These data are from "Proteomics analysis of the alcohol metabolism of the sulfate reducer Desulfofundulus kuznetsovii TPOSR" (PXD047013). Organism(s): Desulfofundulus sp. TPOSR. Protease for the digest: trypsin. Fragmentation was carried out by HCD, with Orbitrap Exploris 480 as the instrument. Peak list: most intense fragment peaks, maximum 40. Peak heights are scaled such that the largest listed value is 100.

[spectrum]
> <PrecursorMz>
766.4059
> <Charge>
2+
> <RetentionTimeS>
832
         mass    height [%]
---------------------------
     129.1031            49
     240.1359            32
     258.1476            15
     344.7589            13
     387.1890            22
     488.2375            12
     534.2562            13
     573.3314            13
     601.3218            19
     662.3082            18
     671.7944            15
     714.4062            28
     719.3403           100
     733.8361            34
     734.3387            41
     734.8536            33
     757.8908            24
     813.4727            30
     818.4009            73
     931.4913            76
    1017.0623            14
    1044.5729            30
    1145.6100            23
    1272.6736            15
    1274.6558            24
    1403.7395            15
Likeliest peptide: KEETIIVGGAGSQDK
Probability: 99%
Modifications: none | Calculated mass: 1530.7890 Da | Share of listed intensity explained: 75% | Stretches of unproven order: K1-E2, G9-A10, G11-K15
Explained peaks: 129.10 y1-H2O | 240.14 b2-H2O | 258.15 b2 | 387.19 b3 | 488.24 b4 | 534.26 y5 | 601.32 b5 | 662.31 y7 | 714.41 b6 | 719.34 y8 | 757.89 prec-NH3^2 | 813.47 b7 | 818.40 y9 | 931.49 y10 | 1044.57 y11 | 1145.61 y12 | 1274.66 y13